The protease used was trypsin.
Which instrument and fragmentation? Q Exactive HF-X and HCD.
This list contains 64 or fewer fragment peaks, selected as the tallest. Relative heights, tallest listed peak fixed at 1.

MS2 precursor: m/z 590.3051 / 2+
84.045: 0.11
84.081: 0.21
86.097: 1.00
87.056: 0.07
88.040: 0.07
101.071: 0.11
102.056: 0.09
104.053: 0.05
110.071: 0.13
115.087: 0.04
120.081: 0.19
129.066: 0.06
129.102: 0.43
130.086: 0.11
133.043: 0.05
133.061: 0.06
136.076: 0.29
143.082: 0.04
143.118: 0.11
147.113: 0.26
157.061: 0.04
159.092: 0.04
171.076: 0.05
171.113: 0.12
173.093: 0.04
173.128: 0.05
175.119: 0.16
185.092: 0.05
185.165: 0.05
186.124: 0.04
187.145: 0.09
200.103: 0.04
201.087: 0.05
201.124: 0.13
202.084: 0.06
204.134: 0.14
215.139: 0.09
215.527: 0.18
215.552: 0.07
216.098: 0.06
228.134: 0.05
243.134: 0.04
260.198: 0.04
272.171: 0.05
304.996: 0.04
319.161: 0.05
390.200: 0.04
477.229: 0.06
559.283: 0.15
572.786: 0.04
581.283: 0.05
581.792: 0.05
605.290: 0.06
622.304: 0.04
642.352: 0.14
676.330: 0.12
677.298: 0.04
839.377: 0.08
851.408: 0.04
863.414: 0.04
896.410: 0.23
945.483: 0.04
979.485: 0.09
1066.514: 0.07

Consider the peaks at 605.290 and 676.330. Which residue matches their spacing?
The peaks are 71.040 apart, matching alanine (A) with residue mass 71.037.

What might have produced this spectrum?
LGIGYAQSADGK, 99%

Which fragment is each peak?
immonium L/I at 86.097, y1-H2O at 129.102, immonium Y at 136.076, y1 at 147.113, y9 at 896.410, immonium K-NH3 at 84.081, y2 at 204.134, y7 at 676.330, b2 at 171.113, a2 at 143.118, immonium Q at 101.071, y1-NH3 at 130.086, immonium Q-NH3 at 84.045, immonium D at 88.040, y11 at 1066.514, QS internal at 216.098, y5 at 477.229, y6 at 605.290, y3 at 319.161, p-NH3^2 at 581.792, GIG internal at 228.134, y4 at 390.200, y2-H2O at 186.124, AQ internal at 200.103

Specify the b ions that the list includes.
b2.

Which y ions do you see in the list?
y1, y2, y3, y4, y5, y6, y7, y9 and y11.

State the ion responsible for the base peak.
At m/z 86.097: immonium L/I, corresponding to the immonium ion of leucine or isoleucine.

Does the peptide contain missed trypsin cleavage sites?
Zero missed sites.